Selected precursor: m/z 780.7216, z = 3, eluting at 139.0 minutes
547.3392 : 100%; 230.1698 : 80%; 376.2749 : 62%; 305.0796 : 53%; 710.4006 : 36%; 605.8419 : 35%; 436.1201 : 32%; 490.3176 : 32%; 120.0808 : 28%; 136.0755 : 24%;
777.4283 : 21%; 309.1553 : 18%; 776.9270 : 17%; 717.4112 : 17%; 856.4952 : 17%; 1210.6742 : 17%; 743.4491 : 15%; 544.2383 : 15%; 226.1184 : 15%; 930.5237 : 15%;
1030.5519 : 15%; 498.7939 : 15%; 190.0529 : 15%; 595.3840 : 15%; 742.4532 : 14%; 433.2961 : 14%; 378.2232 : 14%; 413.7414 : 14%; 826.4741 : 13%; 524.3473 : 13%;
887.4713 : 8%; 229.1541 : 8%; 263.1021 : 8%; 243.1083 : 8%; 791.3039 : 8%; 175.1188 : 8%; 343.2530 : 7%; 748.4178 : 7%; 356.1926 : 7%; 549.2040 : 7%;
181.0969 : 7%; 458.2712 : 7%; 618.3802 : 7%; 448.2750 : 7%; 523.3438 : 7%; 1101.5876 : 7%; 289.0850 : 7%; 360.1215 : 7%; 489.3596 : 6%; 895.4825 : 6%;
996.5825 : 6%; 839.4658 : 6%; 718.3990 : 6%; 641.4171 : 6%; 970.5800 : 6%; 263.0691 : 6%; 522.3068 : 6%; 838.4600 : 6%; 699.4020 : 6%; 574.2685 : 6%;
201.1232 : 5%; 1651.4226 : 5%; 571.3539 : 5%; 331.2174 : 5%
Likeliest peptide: [+42.0106]-M[+15.9949]DMLNQILSINNGGAYGGGK[+229.1629]
Reliability: fairly confident
Not ruled out: [+42.0106]-MDM[+15.9949]LNQILSINNGGAYGGGK[+229.1629] (doubtful)
Mods: acetylation on the N-terminus, oxidation on M1 and a TMT 6/10/11-plex tag on K20; Precursor mass error: -1.0 ppm; Bond coverage: 13 of 19; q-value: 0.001; Organism: Drosophila melanogaster; Neutral mass: 2339.143 Da; Order not fixed by the main ion series: I7-N12, G14-A15
Matched peaks (top candidate): 136.0755 is imm(Y), 190.0529 is b(1)+, 201.1232 is internal-LS, 230.1698 is tag ion, 243.1083 is internal-NQ, 305.0796 is b(2)+, 356.1926 is internal-LNQ, 376.2749 is y(1)+, 433.2961 is y(2)+, 436.1201 is b(3)+, 490.3176 is y(3)+, 547.3392 is y(4)+, 549.2040 is b(4)+, 710.4006 is y(5)+, 791.3039 is b(6)+, 838.4600 is y(7)+, 839.4658 is y(15)++, 887.4713 is y(16)-H2O++, 895.4825 is y(8)+

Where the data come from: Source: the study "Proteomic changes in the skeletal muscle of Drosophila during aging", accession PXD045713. The sample analysed here came from Drosophila melanogaster. The sample: run type: fraction series; strain: w1118; material: thorax (skeletal muscle), male; mixed conditions: age 1 week and 8 weeks; fraction: 10. The proteins were cleaved with trypsin. Note that the data were acquired on Orbitrap Fusion with HCD fragmentation.